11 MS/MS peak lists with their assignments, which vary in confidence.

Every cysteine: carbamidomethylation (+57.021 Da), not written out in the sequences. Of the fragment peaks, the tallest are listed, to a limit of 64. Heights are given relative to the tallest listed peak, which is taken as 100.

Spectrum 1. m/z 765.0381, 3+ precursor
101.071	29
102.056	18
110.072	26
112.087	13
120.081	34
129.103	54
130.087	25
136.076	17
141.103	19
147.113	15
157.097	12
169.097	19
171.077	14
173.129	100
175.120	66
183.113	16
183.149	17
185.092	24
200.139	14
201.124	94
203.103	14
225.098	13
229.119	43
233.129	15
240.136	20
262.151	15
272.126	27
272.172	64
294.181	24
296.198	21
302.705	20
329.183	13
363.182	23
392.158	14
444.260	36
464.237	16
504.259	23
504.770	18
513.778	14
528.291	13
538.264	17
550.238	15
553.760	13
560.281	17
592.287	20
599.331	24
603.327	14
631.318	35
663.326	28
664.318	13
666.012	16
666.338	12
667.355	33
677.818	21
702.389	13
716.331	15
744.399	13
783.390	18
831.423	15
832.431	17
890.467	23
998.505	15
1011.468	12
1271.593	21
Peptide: TTSLQVPLT(+79.97)PYTEKDFESR as its M+1 isotope (confidence 0.60)
Fragment ions:
175.120: y1 +R
262.151: y2 +S
538.264: y4 +FE
1011.468: y8
1271.593: y10 +PY
203.103: b2 +TT
677.818: y11-H3PO4^2+
832.431: y14-H3PO4^2+
185.092: b2-H2O
272.126: b3-H2O
101.071: Imm-Q
102.056: Imm-E
112.087: Imm-R-NH3
120.081: Imm-F
136.076: Imm-Y

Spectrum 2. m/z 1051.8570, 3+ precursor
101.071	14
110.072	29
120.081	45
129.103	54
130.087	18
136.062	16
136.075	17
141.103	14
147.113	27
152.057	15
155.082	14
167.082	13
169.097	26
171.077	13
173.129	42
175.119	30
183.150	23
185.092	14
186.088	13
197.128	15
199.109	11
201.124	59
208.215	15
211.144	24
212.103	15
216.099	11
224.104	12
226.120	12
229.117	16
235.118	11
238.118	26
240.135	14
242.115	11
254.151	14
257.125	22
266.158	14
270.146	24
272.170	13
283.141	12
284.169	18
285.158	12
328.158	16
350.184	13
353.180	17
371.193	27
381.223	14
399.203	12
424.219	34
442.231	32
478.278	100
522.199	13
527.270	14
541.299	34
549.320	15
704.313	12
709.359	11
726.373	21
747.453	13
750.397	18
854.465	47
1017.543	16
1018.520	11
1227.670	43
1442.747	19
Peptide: SLS(+79.97)TAVNAAANAASSLTVSQPIYPHAAPPHK as its M+2 isotope (confidence 0.75) or SLST(+79.97)AVNAAANAASSLTVSQPIYPHAAPPHK as its M+2 isotope (confidence 0.15)
The site of the modification is ambiguous.
Fragment ions (first sequence):
147.113: y1 +K
284.169: y2 +H
381.223: y3 +P
478.278: y4 +P
549.320: y5 +A
854.465: y8 +PHA
1017.543: y9 +Y
1227.670: y11 +PI
1442.747: y13 +SQ
201.124: b2 +SL
129.103: y1-H2O
130.087: y1-NH3
270.146: b3-H3PO4
371.193: b4-H3PO4
442.231: b5-H3PO4
522.199: b5-H2O
541.299: b6-H3PO4
726.373: b8-H3PO4
173.129: a2
1018.520: precursor-H3PO4^3+
141.103: internal AP-CO
169.097: internal AP
183.150: internal PI-CO
186.088: internal NA
211.144: internal PI
216.099: internal SQ
226.120: internal QP
235.118: internal PH
240.135: internal AAP
257.125: internal NAA
285.158: internal AVN
101.071: Imm-Q
110.072: Imm-H
136.075: Imm-Y

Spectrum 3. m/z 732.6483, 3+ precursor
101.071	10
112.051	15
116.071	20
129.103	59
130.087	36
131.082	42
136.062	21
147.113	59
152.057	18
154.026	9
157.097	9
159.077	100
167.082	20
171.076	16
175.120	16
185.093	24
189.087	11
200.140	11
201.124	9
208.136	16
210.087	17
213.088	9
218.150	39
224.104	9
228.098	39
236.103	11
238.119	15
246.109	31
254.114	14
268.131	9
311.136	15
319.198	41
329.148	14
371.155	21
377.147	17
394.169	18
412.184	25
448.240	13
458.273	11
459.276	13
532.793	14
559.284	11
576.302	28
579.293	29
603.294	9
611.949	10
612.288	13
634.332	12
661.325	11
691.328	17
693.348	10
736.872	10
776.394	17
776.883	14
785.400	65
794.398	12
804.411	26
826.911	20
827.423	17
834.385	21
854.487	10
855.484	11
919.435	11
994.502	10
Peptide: TGSTT(+79.97)PSAGRS(+79.97)LDLDQETAK as its M+1 isotope (confidence 0.40) or TGSTT(+79.97)PS(+79.97)AGRSLDLDQETAK as its M+1 isotope (confidence 0.15) or TGS(+79.97)TTPSAGRS(+79.97)LDLDQETAK as its M+1 isotope (confidence 0.15) or TGST(+79.97)TPSAGRS(+79.97)LDLDQETAK as its M+1 isotope (confidence 0.10)
The site of the modification is ambiguous.
Fragment ions (first sequence):
147.113: y1 +K
218.150: y2 +A
319.198: y3 +T
448.240: y4 +E
576.302: y5 +Q
691.328: y6 +D
804.411: y7 +L
919.435: y8 +D
834.385: y15^2+
159.077: b2 +TG
246.109: b3 +S
129.103: y1-H2O
130.087: y1-NH3
200.140: y2-H2O
201.124: y2-NH3
693.348: y13-H3PO4^2+
736.872: y14-H3PO4^2+
785.400: y15-H3PO4^2+
228.098: b3-H2O
329.148: b4-H2O
131.082: a2
157.097: internal PS-CO
167.082: internal PS-H2O
171.076: internal ST-H2O
185.093: internal PS
189.087: internal ST
101.071: Imm-Q

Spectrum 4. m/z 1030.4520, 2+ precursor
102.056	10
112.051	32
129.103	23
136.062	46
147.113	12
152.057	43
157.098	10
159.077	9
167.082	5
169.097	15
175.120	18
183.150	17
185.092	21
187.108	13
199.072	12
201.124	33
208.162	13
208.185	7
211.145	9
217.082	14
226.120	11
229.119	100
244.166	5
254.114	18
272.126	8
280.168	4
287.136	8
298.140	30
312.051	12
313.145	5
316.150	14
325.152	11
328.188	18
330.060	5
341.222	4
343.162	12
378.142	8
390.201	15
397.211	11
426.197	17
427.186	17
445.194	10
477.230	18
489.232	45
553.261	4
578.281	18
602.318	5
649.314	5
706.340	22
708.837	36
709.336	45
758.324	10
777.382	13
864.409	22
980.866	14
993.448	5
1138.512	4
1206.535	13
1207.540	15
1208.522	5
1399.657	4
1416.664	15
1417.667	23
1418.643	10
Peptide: VEVSEPLS(+79.97)GSESAGATSGGEK as its M+2 isotope (confidence 0.65) or VEVSEPLSGS(+79.97)ESAGATSGGEK as its M+2 isotope (confidence 0.35)
The site of the modification is ambiguous.
Fragment ions (first sequence):
147.113: y1 +K
390.201: y4 +GGE
477.230: y5 +S
578.281: y6 +T
649.314: y7 +A
706.340: y8 +G
777.382: y9 +A
864.409: y10 +S
993.448: y11 +E
229.119: b2 +VE
328.188: b3 +V
129.103: y1-H2O
316.150: y3-NH3
1206.535: y14-H3PO4
1416.664: y16-H3PO4
708.837: y16-H3PO4^2+
397.211: b4-H2O
201.124: a2
287.136: internal SAGA
378.142: internal PLS(+79.97)
445.194: internal EVSE
102.056: Imm-E
709.336: y16-H3PO4^2+ iso1
1207.540: y14-H3PO4 iso1
1417.667: y16-H3PO4 iso1

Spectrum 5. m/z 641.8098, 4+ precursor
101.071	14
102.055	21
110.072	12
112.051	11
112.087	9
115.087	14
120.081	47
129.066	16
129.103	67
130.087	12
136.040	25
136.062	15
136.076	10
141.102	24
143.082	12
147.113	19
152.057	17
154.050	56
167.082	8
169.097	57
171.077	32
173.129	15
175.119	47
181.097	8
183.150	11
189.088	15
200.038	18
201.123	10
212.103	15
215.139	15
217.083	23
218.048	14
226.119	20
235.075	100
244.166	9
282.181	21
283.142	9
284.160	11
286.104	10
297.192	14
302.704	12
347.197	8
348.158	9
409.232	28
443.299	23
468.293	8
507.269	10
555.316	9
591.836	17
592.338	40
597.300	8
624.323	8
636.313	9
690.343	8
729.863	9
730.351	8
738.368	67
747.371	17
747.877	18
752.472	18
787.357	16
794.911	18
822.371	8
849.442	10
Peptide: no reliable match

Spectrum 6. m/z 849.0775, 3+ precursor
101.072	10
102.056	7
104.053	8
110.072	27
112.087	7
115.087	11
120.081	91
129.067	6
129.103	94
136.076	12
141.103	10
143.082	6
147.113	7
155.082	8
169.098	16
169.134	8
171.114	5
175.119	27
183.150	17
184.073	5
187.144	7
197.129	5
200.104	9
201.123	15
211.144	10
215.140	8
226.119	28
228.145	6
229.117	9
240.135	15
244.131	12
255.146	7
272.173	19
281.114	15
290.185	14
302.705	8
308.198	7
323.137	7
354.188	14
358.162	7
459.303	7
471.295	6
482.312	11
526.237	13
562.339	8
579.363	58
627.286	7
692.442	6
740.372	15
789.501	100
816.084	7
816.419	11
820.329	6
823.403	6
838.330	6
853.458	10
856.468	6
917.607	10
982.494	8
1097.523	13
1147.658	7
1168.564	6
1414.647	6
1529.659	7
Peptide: RAGS(+79.97)GDTLLEDAMDDKPLPPIPR as its M+1 isotope (confidence 0.95)
Calculated monoisotopic mass: 2543.2091 Da | Bonds covered: 10 of 22
Fragment ions:
175.119: y1 +R
272.173: y2 +P
482.312: y4 +PI
579.363: y5 +P
290.185: y5^2+
692.442: y6 +L
789.501: y7 +P
917.607: y8 +K
459.303: y8^2+
1147.658: y10 +DD
228.145: b2 +RA
838.330: b8
255.146: y2-NH3
562.339: y5-NH3
354.188: b4-H3PO4
526.237: b6-H3PO4
627.286: b7-H3PO4
740.372: b8-H3PO4
820.329: b8-H2O
853.458: b9-H3PO4
982.494: b10-H3PO4
1097.523: b11-H3PO4
1168.564: b12-H3PO4
1414.647: b14-H3PO4
1529.659: b15-H3PO4
816.084: precursor-H3PO4^3+
101.072: internal AG-CO
129.067: internal AG
183.150: internal PL-CO
187.144: internal TL-CO
197.129: internal TL-H2O
211.144: internal PL
215.140: internal TL
244.131: internal DK
308.198: internal PLP
358.162: internal LED
102.056: Imm-E
104.053: Imm-M
112.087: Imm-R-NH3
816.419: precursor-H3PO4^3+ iso1

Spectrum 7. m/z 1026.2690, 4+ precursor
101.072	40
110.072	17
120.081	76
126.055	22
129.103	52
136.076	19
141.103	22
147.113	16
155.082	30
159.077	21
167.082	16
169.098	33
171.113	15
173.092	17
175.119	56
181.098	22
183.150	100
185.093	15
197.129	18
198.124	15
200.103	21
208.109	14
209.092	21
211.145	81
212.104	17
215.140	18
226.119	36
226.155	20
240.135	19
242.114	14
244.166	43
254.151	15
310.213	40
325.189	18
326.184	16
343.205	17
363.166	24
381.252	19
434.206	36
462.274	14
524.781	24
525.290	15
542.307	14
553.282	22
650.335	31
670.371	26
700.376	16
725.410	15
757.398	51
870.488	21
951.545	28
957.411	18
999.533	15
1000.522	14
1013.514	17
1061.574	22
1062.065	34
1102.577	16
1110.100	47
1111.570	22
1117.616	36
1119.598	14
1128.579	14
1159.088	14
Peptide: QPPGAFDNFGLTGTPIVAPPPGLGMPINQPS(+79.97)PAISHASLR as its M+2 isotope (confidence 0.55)
Fragment ions:
175.119: y1 +R
670.371: y6
951.545: y9 +PAI
1013.514: y19^2+
1159.088: y22^2+ +PPP
226.119: b2 +QP
1117.616: y11-H3PO4
1061.574: y21-H3PO4^2+
1110.100: y22-H3PO4^2+
208.109: b2-H2O
209.092: b2-NH3
363.166: b4-NH3
434.206: b5-NH3
957.411: b9-NH3
101.072: a1
198.124: a2
310.213: internal PIV
325.189: internal PIN
381.252: internal PIVA
462.274: internal PPPGL
553.282: internal PPGLGM
110.072: Imm-H
120.081: Imm-F

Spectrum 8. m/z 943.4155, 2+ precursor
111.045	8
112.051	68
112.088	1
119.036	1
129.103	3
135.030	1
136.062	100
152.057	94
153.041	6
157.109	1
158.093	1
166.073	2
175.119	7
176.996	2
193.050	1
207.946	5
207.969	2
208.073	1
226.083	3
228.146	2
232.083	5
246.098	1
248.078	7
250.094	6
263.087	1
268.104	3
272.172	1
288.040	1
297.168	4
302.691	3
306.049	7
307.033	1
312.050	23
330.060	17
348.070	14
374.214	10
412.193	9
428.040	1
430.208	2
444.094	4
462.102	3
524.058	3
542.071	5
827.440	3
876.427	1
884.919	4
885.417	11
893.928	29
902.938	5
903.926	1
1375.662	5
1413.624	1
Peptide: RAS(+79.97)DASINASTNQDAQR as its M+1 isotope (confidence 0.85)
Calculated monoisotopic mass: 1883.8123 Da | Bonds covered: 4 of 16
Fragment ions:
175.119: y1 +R
374.214: y3 +AQ
1375.662: y13
228.146: b2 +RA
157.109: y1-H2O
158.093: y1-NH3
297.168: b3-H3PO4
412.193: b4-H3PO4
1413.624: b14-H3PO4
893.928: precursor-H3PO4^2+
112.088: Imm-R-NH3

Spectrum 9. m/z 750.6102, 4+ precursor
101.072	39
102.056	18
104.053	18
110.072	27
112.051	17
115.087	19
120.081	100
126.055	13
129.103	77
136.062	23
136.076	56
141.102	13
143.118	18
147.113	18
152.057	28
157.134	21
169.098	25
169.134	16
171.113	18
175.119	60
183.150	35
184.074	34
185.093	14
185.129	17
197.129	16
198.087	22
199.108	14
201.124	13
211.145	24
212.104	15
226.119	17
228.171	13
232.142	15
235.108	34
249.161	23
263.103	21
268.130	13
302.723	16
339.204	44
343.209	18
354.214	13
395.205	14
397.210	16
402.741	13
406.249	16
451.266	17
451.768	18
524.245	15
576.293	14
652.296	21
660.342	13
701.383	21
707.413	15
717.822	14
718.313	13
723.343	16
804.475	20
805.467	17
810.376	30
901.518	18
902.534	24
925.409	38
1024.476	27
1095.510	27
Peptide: QNS(+79.97)TATKEPSVAGTPLQIAVDSAQEYGR as its M+1 isotope (confidence 0.25) or QNSTATKEPSVAGT(+79.97)PLQIAVDSAQEYGR as its M+1 isotope (confidence 0.20) or QNST(+79.97)ATKEPSVAGTPLQIAVDSAQEYGR as its M+1 isotope (confidence 0.15) or QNSTATKEPS(+79.97)VAGTPLQIAVDSAQEYGR as its M+1 isotope (confidence 0.15)
The site of the modification is ambiguous.
Fragment ions (first sequence):
175.119: y1 +R
232.142: y2 +G
395.205: y3 +Y
524.245: y4 +E
652.296: y5 +Q
723.343: y6 +A
810.376: y7 +S
925.409: y8 +D
1024.476: y9 +V
1095.510: y10 +A
717.822: b14-H2O^2+
718.313: b14-NH3^2+
101.072: a1
339.204: internal PLQ
102.056: Imm-E
136.076: Imm-Y

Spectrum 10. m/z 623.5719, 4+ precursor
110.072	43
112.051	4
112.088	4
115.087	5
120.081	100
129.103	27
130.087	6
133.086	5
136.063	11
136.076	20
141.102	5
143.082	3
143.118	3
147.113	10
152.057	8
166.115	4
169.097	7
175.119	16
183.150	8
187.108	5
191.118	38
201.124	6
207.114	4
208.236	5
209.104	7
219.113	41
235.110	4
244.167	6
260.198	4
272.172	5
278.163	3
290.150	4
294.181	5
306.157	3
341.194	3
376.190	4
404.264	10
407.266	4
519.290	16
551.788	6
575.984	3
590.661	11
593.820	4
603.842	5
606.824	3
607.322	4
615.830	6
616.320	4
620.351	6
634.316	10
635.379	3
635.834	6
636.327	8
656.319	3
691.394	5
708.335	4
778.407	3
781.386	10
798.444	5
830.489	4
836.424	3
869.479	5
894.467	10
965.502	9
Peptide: VDHDLQKTPIT(+79.97)PPVAYLDFLK as its M+1 isotope (confidence 0.50) or VDHDLQKT(+79.97)PITPPVAYLDFLK as its M+1 isotope (confidence 0.35)
The site of the modification is ambiguous.
Fragment ions (first sequence):
147.113: y1 +K
260.198: y2 +L
407.266: y3 +F
635.379: y5 +LD
798.444: y6 +Y
869.479: y7 +A
708.335: b6
836.424: b7 +K
129.103: y1-H2O
130.087: y1-NH3
615.830: b11-H3PO4^2+
187.108: a2
294.181: internal PPV
376.190: internal LDF
110.072: Imm-H
120.081: Imm-F
136.076: Imm-Y

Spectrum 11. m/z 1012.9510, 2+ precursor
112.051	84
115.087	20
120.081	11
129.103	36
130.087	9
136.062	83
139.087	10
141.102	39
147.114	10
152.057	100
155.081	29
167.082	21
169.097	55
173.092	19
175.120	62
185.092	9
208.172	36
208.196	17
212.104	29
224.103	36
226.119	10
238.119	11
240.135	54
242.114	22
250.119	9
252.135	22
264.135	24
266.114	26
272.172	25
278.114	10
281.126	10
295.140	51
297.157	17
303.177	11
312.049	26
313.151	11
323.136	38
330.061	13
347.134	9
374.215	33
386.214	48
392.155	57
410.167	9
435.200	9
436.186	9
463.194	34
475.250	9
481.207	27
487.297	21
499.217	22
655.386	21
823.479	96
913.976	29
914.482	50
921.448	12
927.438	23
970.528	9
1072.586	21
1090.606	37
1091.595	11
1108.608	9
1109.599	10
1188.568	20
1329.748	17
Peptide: EGPGSAPAAPST(+79.97)PAS(+79.97)VIAQR as its M+1 isotope (confidence 0.45) or EGPGS(+79.97)APAAPSTPAS(+79.97)VIAQR as its M+1 isotope (confidence 0.25) or EGPGSAPAAPS(+79.97)TPAS(+79.97)VIAQR as its M+1 isotope (confidence 0.20)
The site of the modification is ambiguous.
Fragment ions (first sequence):
175.120: y1 +R
303.177: y2 +Q
374.215: y3 +A
487.297: y4 +I
921.448: y8
499.217: b6
655.386: y6-H3PO4
823.479: y8-H3PO4
1188.568: y11-H3PO4
266.114: b3-H2O
323.136: b4-H2O
410.167: b5-H2O
481.207: b6-H2O
212.104: internal GPG
224.103: internal PGS-H2O
240.135: internal APA
242.114: internal PGS
313.151: internal PGSA

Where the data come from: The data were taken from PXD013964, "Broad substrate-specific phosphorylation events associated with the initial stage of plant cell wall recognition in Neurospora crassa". Organism of origin: Neurospora crassa. The digesting enzyme was trypsin. Instrument: Q Exactive.